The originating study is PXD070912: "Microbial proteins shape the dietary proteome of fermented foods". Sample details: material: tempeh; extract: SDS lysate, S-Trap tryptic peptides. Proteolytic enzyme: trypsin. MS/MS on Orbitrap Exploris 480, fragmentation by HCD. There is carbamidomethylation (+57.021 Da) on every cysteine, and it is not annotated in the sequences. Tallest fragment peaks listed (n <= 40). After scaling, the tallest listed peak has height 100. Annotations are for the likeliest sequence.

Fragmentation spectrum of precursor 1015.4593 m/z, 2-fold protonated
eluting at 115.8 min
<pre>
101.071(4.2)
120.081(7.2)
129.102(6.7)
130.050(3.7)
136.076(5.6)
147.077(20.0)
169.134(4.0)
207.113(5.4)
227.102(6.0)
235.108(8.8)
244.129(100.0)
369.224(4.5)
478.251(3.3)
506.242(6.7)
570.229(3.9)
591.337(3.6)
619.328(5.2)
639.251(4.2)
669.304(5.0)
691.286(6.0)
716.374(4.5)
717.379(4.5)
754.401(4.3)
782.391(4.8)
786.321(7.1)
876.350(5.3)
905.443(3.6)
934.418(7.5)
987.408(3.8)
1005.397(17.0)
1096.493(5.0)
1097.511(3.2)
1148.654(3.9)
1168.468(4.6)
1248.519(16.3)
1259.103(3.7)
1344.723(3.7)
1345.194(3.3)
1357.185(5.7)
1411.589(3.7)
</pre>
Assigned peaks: y1 (147.08) | y2 (244.13) | y8 (934.42) | y11 (1248.52) | y12 (1411.59) | b5 (506.24) | b6 (619.33) | b7 (782.39) | b10 (1096.49) | y1-NH3 (130.05) | y2-NH3 (227.10) | a5 (478.25) | a6 (591.34) | a7 (754.40) | imm Q (101.07) | imm F (120.08) | imm Y (136.08)
Best match: GIFGMIYPGCPSTFEEPQ
Reliability: 0.90
PTMs: only the fixed ones
Calculated mass: 2028.8961 Da
Precursor error: +3.9 ppm
Bond coverage: 6 of 17
Observed mass: 2028.904 Da
Termini: one end was not made by the enzyme
Residues the ladder does not order: G1-M5, P8-C10, P11-E16